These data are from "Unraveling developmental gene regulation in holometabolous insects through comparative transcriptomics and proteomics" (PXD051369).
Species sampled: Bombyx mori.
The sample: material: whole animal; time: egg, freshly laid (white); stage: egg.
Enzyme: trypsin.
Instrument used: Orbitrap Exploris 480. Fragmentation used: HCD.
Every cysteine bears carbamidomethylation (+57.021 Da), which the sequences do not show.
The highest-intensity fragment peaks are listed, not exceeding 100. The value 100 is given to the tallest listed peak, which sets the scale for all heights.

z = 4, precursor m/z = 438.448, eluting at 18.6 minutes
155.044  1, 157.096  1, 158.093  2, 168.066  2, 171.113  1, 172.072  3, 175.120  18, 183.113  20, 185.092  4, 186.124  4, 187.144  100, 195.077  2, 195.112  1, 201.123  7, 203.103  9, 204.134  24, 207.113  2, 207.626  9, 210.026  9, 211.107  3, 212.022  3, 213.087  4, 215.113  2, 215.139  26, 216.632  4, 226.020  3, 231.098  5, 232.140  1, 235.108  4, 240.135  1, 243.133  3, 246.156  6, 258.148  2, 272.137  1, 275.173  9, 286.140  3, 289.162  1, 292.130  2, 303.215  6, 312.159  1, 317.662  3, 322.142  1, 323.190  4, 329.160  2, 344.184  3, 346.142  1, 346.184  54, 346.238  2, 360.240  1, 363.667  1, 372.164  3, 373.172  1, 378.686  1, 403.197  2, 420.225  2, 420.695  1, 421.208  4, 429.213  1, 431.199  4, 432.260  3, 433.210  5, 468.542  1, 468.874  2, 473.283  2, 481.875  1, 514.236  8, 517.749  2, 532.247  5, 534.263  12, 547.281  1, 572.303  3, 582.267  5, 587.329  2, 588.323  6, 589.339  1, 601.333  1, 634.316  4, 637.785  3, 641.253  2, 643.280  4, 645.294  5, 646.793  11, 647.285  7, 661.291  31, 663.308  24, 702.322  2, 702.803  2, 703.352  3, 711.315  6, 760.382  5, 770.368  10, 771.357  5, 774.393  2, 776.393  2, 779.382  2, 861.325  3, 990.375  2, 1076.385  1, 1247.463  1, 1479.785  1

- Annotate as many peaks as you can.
  m/z 175.120: y(1)
m/z 303.215: y(2)
m/z 432.260: y(3)
m/z 216.632: y(3)^2+
m/z 547.281: y(4)
m/z 634.316: y(5)
m/z 317.662: y(5)^2+
m/z 517.749: y(8)^2+
m/z 582.267: y(9)^2+
m/z 646.793: y(10)^2+
m/z 711.315: y(11)^2+
m/z 158.093: y(1)-NH3
m/z 207.626: y(3)-H2O^2+
m/z 373.172: y(6)-H2O^2+
m/z 637.785: y(10)-H2O^2+
m/z 702.803: y(11)-NH3^2+
m/z 211.107: b(2)-H2O
m/z 312.159: b(3)-H2O
m/z 201.123: a(2)

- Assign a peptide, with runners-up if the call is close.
  EVTEEERDESDEKR, 0.99

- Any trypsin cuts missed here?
  Yes, 2; the enzyme did not cut after R7 and K13.